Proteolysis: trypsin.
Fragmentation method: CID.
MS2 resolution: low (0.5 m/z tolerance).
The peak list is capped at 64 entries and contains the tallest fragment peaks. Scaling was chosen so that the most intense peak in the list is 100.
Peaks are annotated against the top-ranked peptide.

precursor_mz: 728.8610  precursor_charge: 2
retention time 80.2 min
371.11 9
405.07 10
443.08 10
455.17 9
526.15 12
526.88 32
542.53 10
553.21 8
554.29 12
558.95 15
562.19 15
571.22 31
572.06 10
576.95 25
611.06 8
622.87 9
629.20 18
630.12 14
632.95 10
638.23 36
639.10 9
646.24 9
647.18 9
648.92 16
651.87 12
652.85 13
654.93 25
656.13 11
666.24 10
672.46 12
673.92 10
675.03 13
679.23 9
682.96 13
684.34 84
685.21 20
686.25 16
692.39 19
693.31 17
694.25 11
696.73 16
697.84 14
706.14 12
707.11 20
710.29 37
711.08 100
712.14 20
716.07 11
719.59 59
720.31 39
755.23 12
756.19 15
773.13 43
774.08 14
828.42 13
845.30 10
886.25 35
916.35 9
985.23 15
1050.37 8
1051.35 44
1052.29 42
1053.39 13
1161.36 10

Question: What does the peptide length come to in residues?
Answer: Its length is 12 residues.

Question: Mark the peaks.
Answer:
371.11 b3
443.08 y3
455.17 b4-NH3
553.21 b5-H2O
554.29 b5-NH3
571.22 b5
572.06 b5 iso1
629.20 y4
638.23 b11++
666.24 b6-H2O
684.34 b6
685.21 b6 iso1
716.07 y5
719.59 parent-H2O++
756.19 y6-NH3
773.13 y6
774.08 y6 iso1
828.42 b8
886.25 y7
985.23 y8

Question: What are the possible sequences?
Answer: KELTVIGSWM(ox)NY 95%

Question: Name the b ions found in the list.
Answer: b3, b5, b6, b8 and b11.

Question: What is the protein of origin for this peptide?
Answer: Galactitol 1-phosphate 5-dehydrogenase (gatD, P0A9S4), residues 279 to 290.

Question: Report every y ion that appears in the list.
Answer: y3, y4, y5, y6, y7 and y8.

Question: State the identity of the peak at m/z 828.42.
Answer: That peak, m/z 828.42, is b8: the first 8 residues (KELTVIGS), charge 1+.